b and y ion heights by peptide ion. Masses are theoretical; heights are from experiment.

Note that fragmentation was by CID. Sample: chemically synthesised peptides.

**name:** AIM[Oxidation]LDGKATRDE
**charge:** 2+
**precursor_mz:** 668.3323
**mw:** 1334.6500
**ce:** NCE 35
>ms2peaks
776.390,100 [y7+]
891.417,63 [y8+]
576.272,60 [y10++]
594.806,30 [b11++]
332.164,29 [b3+]
1004.501,26 [y9+]
560.275,25 [b5+]
591.273,19 [y5+]
520.236,10 [y4+]
537.292,10 [b10++]
632.814,10 [y11++]
445.248,8 [b4+]
446.212,7 [y8++]
719.368,7 [y6+]
502.754,6 [y9++]
816.428,5 [b8+]
1151.536,5 [y10+]
419.188,4 [y3+]
388.698,3 [y7++]
617.296,3 [b6+]
745.391,3 [b7+]
917.476,2 [b9+]

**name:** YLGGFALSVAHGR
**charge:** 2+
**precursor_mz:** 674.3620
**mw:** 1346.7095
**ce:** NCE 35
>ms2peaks
536.288,100 [y11++]
626.337,83 [y6+]
739.421,60 [y7+]
810.458,60 [y8+]
1071.569,51 [y11+]
440.236,39 [y4+]
539.305,29 [y5+]
369.199,22 [y3+]
609.303,21 [b6+]
957.526,16 [y9+]
592.830,14 [y12++]
1116.584,14 [b11+]
507.778,13 [y10++]
722.387,13 [b7+]
538.266,9 [b5+]
1173.605,8 [b12+]
1014.548,7 [y10+]
232.140,6 [y2+]
277.155,5 [b2+]
370.214,4 [y7++]
479.267,4 [y9++]
809.419,4 [b8+]
979.525,4 [b10+]
334.176,3 [b3+]
391.198,3 [b4+]
908.488,3 [b9+]
558.795,2 [b11++]
313.672,1 [y6++]
587.306,1 [b12++]

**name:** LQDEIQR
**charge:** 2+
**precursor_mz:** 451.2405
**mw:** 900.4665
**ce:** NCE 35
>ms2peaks
660.331,100 [y5+]
242.150,31 [b2+]
394.698,15 [y6++]
545.304,8 [y4+]
357.177,7 [b3+]
416.262,7 [y3+]
303.178,6 [y2+]
175.119,3 [y1+]
486.219,3 [b4+]
599.304,3 [b5+]
788.390,2 [y6+]
727.362,1 [b6+]

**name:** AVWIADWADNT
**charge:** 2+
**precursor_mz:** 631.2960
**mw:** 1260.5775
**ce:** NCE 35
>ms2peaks
541.313,100 [b5+]
842.420,100 [b7+]
606.252,92 [y5+]
656.340,85 [b6+]
721.279,67 [y6+]
470.276,55 [b4+]
792.316,54 [y7+]
420.173,51 [y4+]
357.192,36 [b3+]
913.457,33 [b8+]
905.400,25 [y8+]
1142.526,21 [b10+]
1028.484,19 [b9+]
1091.479,18 [y9+]
349.135,12 [y3+]
234.108,6 [y2+]

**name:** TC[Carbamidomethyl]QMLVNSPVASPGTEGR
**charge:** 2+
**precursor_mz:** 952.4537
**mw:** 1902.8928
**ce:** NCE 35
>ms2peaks
934.412,100 [b8+]
616.305,87 [y6+]
1171.570,67 [y12+]
703.337,61 [y7+]
1270.639,51 [y13+]
970.495,49 [y10+]
1057.527,44 [y11+]
1288.602,38 [b12+]
774.374,37 [y8+]
733.337,32 [b6+]
1201.570,25 [b11+]
847.380,17 [b7+]
634.269,15 [b5+]
1130.533,14 [b10+]
1383.723,14 [y14+]
1514.763,8 [y15+]
521.185,6 [b4+]
873.442,6 [y9+]
901.930,5 [y17++]
692.365,4 [y14++]
485.751,3 [y10++]
519.252,3 [y5+]
821.914,3 [y16++]
1543.724,3 [b15+]
1672.767,3 [b16+]
390.144,2 [b3+]
757.885,2 [y15++]
1031.465,1 [b9+]
1642.822,1 [y16+]

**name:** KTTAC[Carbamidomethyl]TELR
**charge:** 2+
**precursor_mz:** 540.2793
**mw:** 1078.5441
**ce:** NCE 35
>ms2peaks
951.456,100 [y8+]
850.409,63 [y7+]
288.203,61 [y2+]
792.356,57 [b7+]
518.293,37 [y4+]
678.324,26 [y5+]
749.361,24 [y6+]
425.708,13 [y7++]
476.232,11 [y8++]
175.119,9 [y1+]
417.246,9 [y3+]
905.440,9 [b8+]
230.150,4 [b2+]
402.235,4 [b4+]
562.265,4 [b5+]
339.666,2 [y5++]
453.223,2 [b8++]

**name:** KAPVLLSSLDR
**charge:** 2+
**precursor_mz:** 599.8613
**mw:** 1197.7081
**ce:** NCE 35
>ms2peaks
999.583,100 [y9+]
500.295,94 [y9++]
803.462,55 [y7+]
690.378,47 [y6+]
577.294,44 [y5+]
535.814,35 [y10++]
1070.620,26 [y10+]
490.262,13 [y4+]
902.531,10 [y8+]
1024.604,10 [b10+]
200.139,6 [b2+]
509.345,6 [b5+]
622.429,6 [b6+]
709.461,4 [b7+]
175.119,3 [y1+]
396.261,3 [b4+]
403.230,3 [y3+]
290.146,2 [y2+]
909.577,1 [b9+]

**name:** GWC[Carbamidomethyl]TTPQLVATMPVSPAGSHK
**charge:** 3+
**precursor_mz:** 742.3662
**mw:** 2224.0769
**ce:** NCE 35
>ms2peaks
991.495,100 [y19++]
911.480,90 [y18++]
810.432,62 [y16++]
860.956,24 [y17++]
404.139,12 [b3+]
879.468,12 [y9+]
244.108,9 [b2+]
606.234,7 [b5+]
697.877,5 [y14++]
440.238,4 [y9++]
556.282,3 [y11++]
596.315,3 [y6+]
505.186,2 [b4+]
591.800,2 [y12++]
641.335,2 [y13++]
703.287,2 [b6+]
944.429,2 [b8+]
1039.993,2 [b20++]
1043.498,2 [b9+]
428.225,1 [y4+]
683.347,1 [y7+]
761.906,1 [y15++]
1010.509,1 [y10+]
1182.594,1 [y12+]